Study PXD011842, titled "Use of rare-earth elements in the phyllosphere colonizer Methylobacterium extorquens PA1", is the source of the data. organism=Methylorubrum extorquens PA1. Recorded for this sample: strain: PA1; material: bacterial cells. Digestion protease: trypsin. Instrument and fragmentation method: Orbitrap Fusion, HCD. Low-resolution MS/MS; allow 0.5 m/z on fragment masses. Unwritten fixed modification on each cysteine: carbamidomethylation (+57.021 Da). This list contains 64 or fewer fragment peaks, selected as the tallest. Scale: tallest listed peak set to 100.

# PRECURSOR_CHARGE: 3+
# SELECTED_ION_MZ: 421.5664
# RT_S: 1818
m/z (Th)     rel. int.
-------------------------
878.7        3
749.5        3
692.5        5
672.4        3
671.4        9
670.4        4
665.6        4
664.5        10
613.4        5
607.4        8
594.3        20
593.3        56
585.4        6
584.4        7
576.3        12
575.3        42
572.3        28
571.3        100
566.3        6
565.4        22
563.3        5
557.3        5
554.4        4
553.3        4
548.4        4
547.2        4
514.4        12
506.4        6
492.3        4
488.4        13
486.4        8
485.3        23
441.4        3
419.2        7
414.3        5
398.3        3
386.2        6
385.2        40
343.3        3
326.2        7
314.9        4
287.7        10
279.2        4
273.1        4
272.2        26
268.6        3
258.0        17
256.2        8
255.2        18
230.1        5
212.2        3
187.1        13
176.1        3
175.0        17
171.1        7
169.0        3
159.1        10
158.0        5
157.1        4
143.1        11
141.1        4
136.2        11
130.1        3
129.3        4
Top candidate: RVYSSVGELPR (prob. 0.99)
Matched intensity: 60%; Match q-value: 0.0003
Peak labels: {"imm. Y": 136.2, "y1-H2O": 157.1, "y1": 175.0, "y2-NH3": 255.2, "y2": 272.2, "y3": 385.2, "y3 iso1": 386.2, "b3": 419.2, "b4-H2O": 488.4, "b4": 506.4, "y4": 514.4, "y5": 571.3, "y5 iso1": 572.3, "b5-H2O": 575.3, "b5-H2O iso1": 576.3, "b5": 593.3, "b5 iso1": 594.3, "y6": 670.4, "b6": 692.5, "b7": 749.5}